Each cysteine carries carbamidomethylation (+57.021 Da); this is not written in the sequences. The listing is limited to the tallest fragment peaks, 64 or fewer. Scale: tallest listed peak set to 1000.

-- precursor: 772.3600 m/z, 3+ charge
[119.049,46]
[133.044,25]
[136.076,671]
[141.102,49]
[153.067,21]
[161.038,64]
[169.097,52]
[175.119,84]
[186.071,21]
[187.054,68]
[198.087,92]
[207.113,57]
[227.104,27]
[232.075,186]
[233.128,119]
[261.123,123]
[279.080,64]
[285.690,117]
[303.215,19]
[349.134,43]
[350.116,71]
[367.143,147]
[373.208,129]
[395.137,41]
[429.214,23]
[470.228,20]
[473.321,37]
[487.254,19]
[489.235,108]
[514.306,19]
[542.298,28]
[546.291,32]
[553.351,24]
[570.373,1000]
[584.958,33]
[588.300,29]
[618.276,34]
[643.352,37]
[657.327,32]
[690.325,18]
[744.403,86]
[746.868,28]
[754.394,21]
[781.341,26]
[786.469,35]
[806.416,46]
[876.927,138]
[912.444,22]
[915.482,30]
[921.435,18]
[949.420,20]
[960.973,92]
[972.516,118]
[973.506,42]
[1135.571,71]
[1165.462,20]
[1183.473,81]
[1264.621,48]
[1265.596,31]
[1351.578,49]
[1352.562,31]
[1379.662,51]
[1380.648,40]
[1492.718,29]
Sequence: CAYPAPYLDEYGETDPGLKR - 0.99
Elemental formula: C103H151N25O34S; Theoretical neutral mass: 2314.0576 Da; Bonds covered: 14 of 19; Measured neutral mass: 2314.058 Da
Peak assignments:
133.044: a1+
136.076: imm. Y
141.102: internal-PA-CO
169.097: internal-PA
175.119: y1+
232.075: b2+
233.128: internal-YP-CO
261.123: internal-YP
285.690: y5++
303.215: y2+
367.143: a3+
395.137: b3+
429.214: internal-YPAP
473.321: y4+
489.235: internal-PYLD
542.298: internal-PAPYL
553.351: y5-NH3+
570.373: y5+
618.276: internal-PYLDE
657.327: internal-PAPYLD
690.325: y12++
746.868: y13++
781.341: internal-PYLDEY
876.927: y15++
912.444: y16++
915.482: y8+
960.973: y17++
972.516: y9+
1135.571: y10+
1264.621: y11+
1379.662: y12+
1492.718: y13+

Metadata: This sample is of Homo sapiens origin. Method used for fragmentation: HCD.